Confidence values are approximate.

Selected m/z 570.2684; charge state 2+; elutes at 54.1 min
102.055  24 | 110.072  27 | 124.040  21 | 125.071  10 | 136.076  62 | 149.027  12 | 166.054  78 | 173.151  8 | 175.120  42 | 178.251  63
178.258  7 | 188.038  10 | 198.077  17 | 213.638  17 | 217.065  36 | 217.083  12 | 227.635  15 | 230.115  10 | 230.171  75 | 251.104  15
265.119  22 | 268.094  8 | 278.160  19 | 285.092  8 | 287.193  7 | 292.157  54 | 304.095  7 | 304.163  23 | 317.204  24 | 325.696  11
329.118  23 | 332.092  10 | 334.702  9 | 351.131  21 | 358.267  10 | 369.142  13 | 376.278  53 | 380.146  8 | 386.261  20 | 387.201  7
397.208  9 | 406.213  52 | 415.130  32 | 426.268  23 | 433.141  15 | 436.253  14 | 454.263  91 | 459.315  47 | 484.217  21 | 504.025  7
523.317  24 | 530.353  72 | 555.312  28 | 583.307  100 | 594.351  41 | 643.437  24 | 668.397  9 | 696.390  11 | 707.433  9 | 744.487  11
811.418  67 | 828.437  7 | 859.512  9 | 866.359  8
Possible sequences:
#1 [TMT6plex]-SHEIDYM[Oxidation]: 99%
Precursor error: +4.8 ppm
Bonds covered: 6 of 6
Protein match: Radical SAM domain protein (Dhaf_4178, B8FTU4)
Location: 323-329
Observed mass: 1138.522 Da
Termini: one end was not made by the enzyme
Residues the ladder does not order: none
Fragment matches:
Imm-E: 102.055
Imm-H: 110.072
Imm-Y: 136.076
y1: 166.054
tag ion: 230.171
y2-CH4SO: 265.119
b1: 317.204
y2: 329.118
y3-CH4SO: 380.146
b5-H2O++: 397.208
b5++: 406.213
a2: 426.268
b2-H2O: 436.253
b2: 454.263
a3: 555.312
b3: 583.307
a4: 668.397
b4: 696.390
b5: 811.418

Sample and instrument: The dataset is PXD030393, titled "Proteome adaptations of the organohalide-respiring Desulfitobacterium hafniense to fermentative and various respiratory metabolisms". The sample analysed here came from Desulfitobacterium hafniense DCB-2. Recorded for this sample: strain: DCB-2; material: cells; extract: OFF-Gel peptide fraction; fraction: 01. Digestion: trypsin. Instrument: Orbitrap Fusion Lumos; fragmentation: HCD.